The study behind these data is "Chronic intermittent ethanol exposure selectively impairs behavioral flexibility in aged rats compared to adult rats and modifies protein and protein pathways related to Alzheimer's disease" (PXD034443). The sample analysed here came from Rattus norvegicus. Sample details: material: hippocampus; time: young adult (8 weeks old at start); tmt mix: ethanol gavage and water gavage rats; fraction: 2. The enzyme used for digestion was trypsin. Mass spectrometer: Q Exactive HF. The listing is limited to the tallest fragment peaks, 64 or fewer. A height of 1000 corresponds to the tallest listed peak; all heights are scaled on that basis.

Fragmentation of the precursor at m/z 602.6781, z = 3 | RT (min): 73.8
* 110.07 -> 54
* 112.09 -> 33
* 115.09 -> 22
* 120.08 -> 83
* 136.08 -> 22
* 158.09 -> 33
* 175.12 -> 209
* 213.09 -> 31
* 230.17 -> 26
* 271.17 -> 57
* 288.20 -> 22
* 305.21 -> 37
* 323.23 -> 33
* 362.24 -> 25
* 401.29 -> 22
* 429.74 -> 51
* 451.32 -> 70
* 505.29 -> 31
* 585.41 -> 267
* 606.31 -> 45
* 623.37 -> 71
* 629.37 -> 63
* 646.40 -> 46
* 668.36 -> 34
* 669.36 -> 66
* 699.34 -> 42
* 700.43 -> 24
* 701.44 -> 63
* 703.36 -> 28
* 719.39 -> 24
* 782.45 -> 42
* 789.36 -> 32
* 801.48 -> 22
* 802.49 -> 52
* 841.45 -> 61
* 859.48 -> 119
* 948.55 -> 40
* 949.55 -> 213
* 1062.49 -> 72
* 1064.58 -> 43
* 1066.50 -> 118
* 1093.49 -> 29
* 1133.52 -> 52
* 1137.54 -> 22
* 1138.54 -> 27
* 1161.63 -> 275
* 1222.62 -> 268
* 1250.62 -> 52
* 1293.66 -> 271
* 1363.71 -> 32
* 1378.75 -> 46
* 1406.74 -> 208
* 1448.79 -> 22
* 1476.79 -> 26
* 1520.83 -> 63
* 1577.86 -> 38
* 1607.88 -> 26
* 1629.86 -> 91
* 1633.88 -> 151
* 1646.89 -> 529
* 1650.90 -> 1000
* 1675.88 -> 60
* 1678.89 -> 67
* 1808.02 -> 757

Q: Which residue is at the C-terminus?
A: R = arginine.

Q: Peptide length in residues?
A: It has 13 residues.

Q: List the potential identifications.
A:
  [TMTpro]-GQRPDFTDAIILR, 99%

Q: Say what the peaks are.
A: imm R-17 (112.09) | imm F (120.08) | y1-17 (158.09) | y1 (175.12) | y2-17 (271.17) | y2 (288.20) | intact tag (305.21) | b1 (362.24) | y3 (401.29) | b5^2 (429.74) | y5 (585.41) | b3-17 (629.37) | b3 (646.40) | y6 (700.43) | y7 (801.48) | b5-17 (841.45) | y8 (948.55)

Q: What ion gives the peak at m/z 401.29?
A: The ion observed at m/z 401.29 is y3. It represents the last 3 residues (ILR), charge 1+.